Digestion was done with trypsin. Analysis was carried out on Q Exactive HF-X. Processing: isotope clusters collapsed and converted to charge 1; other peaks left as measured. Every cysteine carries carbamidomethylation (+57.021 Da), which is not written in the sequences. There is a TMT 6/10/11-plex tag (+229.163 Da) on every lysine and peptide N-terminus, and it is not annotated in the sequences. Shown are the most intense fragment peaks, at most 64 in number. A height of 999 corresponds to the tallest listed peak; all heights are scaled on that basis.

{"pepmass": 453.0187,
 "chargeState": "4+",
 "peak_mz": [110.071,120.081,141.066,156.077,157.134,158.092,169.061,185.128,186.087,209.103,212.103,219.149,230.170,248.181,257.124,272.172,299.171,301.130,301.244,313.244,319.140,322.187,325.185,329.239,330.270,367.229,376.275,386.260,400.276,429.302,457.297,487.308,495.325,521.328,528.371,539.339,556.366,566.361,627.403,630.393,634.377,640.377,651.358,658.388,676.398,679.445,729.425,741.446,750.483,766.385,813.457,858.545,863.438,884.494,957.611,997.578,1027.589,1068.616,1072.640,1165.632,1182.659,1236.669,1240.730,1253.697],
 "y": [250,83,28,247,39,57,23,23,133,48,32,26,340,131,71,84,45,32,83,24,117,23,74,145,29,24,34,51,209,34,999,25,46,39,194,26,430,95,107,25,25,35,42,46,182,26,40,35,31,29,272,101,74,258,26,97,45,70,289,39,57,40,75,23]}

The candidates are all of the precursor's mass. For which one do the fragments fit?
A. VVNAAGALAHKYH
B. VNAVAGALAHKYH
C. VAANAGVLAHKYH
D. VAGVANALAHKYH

D.

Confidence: 99%
Matched peaks: 457.297 (b3) | 556.366 (b4) | 230.170 (cleaved tag) | 813.457 (y4) | 884.494 (y5) | 110.071 (immonium H) | 156.077 (y1) | 400.276 (b2) | 528.371 (a4) | 676.398 (y3) | 329.239 (b1) | 186.087 (int(AN)) | 319.140 (y2) | 627.403 (b5) | 997.578 (y6) | 566.361 (int(AHK)) | 301.244 (a1) | 257.124 (int(ANA)) | 1068.616 (y7) | 1182.659 (y8) | 158.092 (int(AN-CO)) | 209.103 (int(AH)) | 495.325 (int(HK)) | 658.388 (y3-H2O) | 299.171 (int(NAL)) | 729.425 (int(AHKY)) | 1236.669 (y9-NH3) | 1165.632 (y8-NH3) | 521.328 (int(KY)) | 157.134 (int(AL-CO)) | 741.446 (b6) | 429.302 (a3) | 301.130 (y2-H2O) | 679.445 (int(LAHK)) | 322.187 (int(LAH)) | 1253.697 (y9) | 185.128 (int(AL))